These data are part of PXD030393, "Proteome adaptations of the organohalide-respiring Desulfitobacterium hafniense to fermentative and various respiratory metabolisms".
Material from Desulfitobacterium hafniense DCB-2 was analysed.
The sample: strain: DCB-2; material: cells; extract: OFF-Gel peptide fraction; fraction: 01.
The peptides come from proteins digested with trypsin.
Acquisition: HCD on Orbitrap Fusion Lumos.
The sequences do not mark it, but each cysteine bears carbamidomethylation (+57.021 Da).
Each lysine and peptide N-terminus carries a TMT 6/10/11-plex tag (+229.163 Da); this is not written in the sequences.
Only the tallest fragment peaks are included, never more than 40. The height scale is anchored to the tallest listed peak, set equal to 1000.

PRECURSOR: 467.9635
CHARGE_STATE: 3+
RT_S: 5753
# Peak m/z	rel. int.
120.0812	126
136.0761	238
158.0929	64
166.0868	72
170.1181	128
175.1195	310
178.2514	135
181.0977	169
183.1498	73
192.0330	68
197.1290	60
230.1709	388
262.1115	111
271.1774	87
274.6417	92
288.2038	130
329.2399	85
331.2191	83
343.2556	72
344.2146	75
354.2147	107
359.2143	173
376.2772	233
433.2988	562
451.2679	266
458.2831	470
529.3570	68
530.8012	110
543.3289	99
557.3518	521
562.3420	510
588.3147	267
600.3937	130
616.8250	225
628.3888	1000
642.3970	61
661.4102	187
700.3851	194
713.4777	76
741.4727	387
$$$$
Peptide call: LDVALVEGK 99%
Mods: only the fixed ones; Chemical formula: C58[13C]8H114N12[15N]2O18; Monoisotopic mass: 1400.8645 Da; Backbone bonds with an ion: 8 of 8; Protein match: Transcriptional regulator, LysR family (Dhaf_1148, B8G0Z2); Residues: 141-149; Protein's organism: Desulfitobacterium hafniense; Precursor neutral mass: 1400.869 Da
Fragment ions: 628.3888 -> b4, 433.2988 -> y2, 557.3518 -> b3, 562.3420 -> y3, 458.2831 -> b2, 230.1709 -> intact tag, 741.4727 -> b5, 376.2772 -> y1, 661.4102 -> y4, 600.3937 -> a4, 713.4777 -> a5, 343.2556 -> b1, 529.3570 -> a3